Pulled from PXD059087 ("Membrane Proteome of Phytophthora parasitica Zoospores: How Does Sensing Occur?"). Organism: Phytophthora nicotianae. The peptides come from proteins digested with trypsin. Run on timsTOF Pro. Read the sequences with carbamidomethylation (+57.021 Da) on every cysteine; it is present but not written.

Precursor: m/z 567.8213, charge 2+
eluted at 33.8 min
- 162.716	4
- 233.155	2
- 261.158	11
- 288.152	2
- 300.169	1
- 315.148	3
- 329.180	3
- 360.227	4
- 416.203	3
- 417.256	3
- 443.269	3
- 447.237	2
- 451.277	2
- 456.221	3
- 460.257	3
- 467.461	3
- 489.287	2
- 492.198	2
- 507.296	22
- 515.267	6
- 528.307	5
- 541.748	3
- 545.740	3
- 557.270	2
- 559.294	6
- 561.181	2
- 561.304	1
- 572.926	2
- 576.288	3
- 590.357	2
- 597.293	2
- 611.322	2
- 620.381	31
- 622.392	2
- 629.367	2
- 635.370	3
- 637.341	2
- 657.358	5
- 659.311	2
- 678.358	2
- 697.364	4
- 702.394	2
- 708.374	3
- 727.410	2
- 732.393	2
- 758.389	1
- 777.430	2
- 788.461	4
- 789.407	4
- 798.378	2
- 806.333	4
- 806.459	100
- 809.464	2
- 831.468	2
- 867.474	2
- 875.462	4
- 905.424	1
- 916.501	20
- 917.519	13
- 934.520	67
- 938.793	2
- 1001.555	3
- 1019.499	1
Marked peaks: [(261.16, "y3"), (315.15, "int. QW"), (360.23, "y4"), (507.30, "y5"), (515.27, "b4"), (611.32, "b5-NH3"), (620.38, "y6"), (758.39, "b6-NH3"), (806.46, "y7"), (934.52, "y8")]
Plausible peptides:
* SLQWIFVGGK - near certain
Formula: C55H83N13O13 | Explained intensity: 60% | Backbone bonds with an ion: 6 of 9 | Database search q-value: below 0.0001 | Residues the ladder does not order: S1-L2, G8-K10